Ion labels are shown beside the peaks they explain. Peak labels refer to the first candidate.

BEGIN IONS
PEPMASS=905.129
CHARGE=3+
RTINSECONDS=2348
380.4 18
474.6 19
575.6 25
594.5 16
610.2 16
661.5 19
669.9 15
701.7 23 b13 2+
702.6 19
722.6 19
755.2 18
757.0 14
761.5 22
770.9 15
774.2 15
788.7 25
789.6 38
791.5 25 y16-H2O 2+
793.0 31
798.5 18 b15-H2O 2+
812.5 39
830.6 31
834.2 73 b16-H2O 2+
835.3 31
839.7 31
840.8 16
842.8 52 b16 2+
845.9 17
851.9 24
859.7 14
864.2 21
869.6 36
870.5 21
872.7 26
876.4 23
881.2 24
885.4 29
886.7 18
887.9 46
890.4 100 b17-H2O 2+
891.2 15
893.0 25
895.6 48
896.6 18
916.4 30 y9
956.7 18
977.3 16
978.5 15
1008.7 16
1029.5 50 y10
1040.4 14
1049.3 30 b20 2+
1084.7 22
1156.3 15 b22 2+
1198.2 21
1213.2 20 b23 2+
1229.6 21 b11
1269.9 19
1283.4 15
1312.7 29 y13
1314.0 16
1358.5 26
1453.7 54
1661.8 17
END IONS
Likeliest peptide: NKISSVEDIQDGDVIAIPSDLTNGGR (confidence 90%)
Formula: C113H189N33O44
Share of listed intensity explained: 29%
Backbone bonds with an ion: 7 of 25
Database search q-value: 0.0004
Protein: D-methionine-binding lipoprotein MetQ (metQ, A0A136WEB0)
Location: 133-158
Neutral mass: 2712.365 Da

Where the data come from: Organisms in this study: Acetobacterium wieringae and Anaerotignum neopropionicum DSM 3847. The sample: strain: Acetobacterium wieringae strain JM + Anaerotignum neopropionicum DSM 3847; material: cell pellet; treatment: carbon monoxide with 20 mM acetate; medium: basal medium with 1 mM formate, 0.1 g/L yeast extract, 20 mM acetate, CO/N2/CO2 (50:30:20) headspace; time: day 15; extract: SDS lysate, in-gel trypsin digest; fraction: gel slice 2. The protease used was trypsin. Run on LTQ Orbitrap, fragmented with CID. Expect fragment mass errors of up to 0.5 m/z.